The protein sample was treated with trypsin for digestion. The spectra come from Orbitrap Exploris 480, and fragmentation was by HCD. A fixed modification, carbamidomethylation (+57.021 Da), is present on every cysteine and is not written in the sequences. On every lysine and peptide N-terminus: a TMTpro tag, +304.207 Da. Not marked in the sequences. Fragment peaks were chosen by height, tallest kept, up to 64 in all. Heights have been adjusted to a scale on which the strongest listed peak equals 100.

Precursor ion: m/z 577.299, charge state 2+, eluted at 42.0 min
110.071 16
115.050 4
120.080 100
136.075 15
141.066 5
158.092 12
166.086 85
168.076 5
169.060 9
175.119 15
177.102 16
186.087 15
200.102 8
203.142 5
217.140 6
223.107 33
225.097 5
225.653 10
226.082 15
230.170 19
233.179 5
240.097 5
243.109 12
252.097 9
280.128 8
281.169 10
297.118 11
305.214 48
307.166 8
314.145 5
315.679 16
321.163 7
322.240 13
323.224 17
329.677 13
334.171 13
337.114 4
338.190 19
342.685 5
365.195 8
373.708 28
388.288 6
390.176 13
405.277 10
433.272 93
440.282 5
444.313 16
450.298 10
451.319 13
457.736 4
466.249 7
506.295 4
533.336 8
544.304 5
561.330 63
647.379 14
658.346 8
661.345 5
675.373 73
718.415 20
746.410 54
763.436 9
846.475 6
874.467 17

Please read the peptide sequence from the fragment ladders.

The precursor appears at m/z 577.299 with charge 2+; its neutral mass is 1152.583 Da.

With water plus a proton (19.018) as the starting point, the y ladder from the C-terminus reads:
y1 166.086: +147.068 = F
y2 223.107: +57.021 = G
y3 280.128: +57.021 = G
Remainder from the last y ion to MH+: 873.46 = a gap, not read here

Start at 1.007 (a proton) and follow the b series from the N-terminus:
b1 433.272: +432.265 = Q with the terminal +304.21
b2 561.330: +128.058 = Q
b3 675.373: +114.043 = N
b4 746.410: +71.037 = A
b5 874.467: +128.057 = Q
The gap from the last b ion to the whole peptide (MH+, less water) is 261.11, which corresponds to a gap that could be F + N

Spectrum assigned to QQNAQGGF (calc. 1152.585 Da).

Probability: 99%
Ions assigned:
  166.086 y1
  223.107 y2
  280.128 y3
  433.272 b1
  561.330 b2
  675.373 b3
  746.410 b4
  874.467 b5
  390.176 y4-H2O
  544.304 b2-NH3
  658.346 b3-NH3
  405.277 a1
  533.336 a2
  647.379 a3
  718.415 a4
  846.475 a5
  115.050 internal-GG
  158.092 internal-NA-CO
  186.087 internal-NA
  200.102 internal-AQ
  243.109 internal-QN
  314.145 internal-QNA
  120.080 immonium F
  305.214 intact tag